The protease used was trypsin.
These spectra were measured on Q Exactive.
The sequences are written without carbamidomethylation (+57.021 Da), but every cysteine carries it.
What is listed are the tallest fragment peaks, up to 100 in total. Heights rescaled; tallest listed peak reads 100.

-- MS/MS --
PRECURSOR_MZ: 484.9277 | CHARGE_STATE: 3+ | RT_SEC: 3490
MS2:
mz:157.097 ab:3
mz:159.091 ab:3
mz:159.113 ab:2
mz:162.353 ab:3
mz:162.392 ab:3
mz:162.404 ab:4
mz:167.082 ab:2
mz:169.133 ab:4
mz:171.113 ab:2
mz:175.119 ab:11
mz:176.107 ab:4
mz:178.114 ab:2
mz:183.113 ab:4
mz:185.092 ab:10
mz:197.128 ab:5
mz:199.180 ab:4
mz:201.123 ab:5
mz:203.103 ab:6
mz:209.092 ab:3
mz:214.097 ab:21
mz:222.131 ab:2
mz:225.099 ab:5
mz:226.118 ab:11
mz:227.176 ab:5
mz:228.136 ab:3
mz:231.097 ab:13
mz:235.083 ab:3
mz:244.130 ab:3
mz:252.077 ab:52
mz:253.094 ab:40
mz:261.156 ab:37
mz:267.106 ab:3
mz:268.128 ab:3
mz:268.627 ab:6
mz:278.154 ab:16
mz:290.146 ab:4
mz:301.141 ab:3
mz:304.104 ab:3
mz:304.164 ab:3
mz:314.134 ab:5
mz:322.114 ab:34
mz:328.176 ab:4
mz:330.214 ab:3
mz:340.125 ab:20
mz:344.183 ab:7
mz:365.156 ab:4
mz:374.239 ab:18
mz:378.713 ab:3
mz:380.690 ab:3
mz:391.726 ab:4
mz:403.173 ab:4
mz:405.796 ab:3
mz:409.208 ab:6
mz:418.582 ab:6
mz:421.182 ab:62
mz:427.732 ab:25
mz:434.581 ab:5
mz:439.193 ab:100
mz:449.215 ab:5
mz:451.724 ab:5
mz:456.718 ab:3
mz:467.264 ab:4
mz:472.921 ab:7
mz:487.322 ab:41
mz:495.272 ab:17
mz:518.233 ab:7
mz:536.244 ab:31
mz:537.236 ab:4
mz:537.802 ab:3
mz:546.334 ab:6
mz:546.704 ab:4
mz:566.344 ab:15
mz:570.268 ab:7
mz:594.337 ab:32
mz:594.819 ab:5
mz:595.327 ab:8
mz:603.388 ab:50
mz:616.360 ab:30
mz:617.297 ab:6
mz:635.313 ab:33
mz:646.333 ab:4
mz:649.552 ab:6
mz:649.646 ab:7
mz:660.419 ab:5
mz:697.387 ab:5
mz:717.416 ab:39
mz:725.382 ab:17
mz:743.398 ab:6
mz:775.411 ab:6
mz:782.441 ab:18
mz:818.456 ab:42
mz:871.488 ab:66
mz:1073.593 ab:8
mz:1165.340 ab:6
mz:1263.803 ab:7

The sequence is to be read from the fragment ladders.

The precursor at m/z 484.9277, charge 3+, has a neutral mass of 1451.761 Da.

y-ion series, C-terminus onward, starting at 19.018 (water plus a proton):
y2 261.156: +242.138 = perhaps E + L/I, or K + N (order unknown)
y3 374.239: +113.083 = L/I
y4 487.322: +113.083 = L/I
y5 616.360: +129.038 = E
y6 717.416: +101.056 = T
y7 818.456: +101.040 = T
What is left from the last y ion to MH+: 634.31 = an unresolved gap

b series (read from the N-terminus; start 1.007, a proton):
b2 253.094: +252.087 = perhaps D + H (order unknown)
b3 340.125: +87.031 = S
b4 439.193: +99.068 = V
b5 536.244: +97.051 = P
b6 635.313: +99.069 = V

These steps get as far as (252.087 Da)SVPVTTELL(242.138 Da), leaving the gaps open. L is written for L/I.

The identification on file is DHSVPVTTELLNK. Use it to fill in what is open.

DH weighs 252.086, for the gap of 252.087.
NK weighs 242.138, for the gap of 242.138.
Its calculated mass is 1451.762 Da, and the precursor gives 1451.761.

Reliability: confident, 99%
What each peak is:
- y2, 261.16
- y3, 374.24
- y4, 487.32
- y5, 616.36
- y6, 717.42
- y7, 818.46
- b2, 253.09
- b3, 340.13
- b4, 439.19
- b5, 536.24
- b5++, 268.63
- b6, 635.31
- y2-NH3, 244.13
- b2-H2O, 235.08
- b3-H2O, 322.11
- b4-H2O, 421.18
- b5-H2O, 518.23
- b6-H2O, 617.30
- a2, 225.10
- internal VP-CO, 169.13
- internal VT-H2O, 183.11
- internal TT-H2O, 185.09
- internal VP, 197.13
- internal LL-CO, 199.18
- internal VT, 201.12
- internal TT, 203.10
- internal LL, 227.18
- internal LN, 228.14
- internal TE, 231.10
- internal TEL, 344.18